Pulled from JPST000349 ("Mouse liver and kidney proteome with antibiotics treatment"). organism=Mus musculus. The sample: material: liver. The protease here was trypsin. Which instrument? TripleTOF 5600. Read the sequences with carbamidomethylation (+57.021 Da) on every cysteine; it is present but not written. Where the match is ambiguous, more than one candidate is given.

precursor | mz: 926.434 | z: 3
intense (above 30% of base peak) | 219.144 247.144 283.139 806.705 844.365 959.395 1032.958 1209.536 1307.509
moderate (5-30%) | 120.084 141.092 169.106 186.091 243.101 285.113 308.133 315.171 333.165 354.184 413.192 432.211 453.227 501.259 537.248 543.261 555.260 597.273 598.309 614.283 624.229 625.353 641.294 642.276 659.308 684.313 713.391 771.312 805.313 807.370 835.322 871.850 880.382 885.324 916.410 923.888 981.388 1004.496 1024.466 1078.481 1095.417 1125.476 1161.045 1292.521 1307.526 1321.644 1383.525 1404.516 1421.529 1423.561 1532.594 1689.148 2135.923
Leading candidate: FVLPANAFASPLQNPDNHCFCTEK
Certainty: fairly high
Modifications: only the fixed ones | Molecular formula: C123H181N33O37S2 | Theoretical neutral mass: 2776.2738 Da | Bonds covered: 11 of 23 | From protein: Platelet glycoprotein 4 (Cd36, Q08857) | Position in protein: 293-316 | Taxon: Mus musculus
Peak annotations:
  247.14 b2
  283.14 internal PAN
  684.31 y5
  713.39 b7
  871.85 y14-NH3^2
  880.38 y14^2
  923.89 y15^2
  981.39 y7
  1032.96 y17^2
  1095.42 y8
  1125.48 y19^2
  1209.54 y21^2
  1307.51 y10
  1404.52 y11-NH3
  1532.59 y12-NH3
  2135.92 y18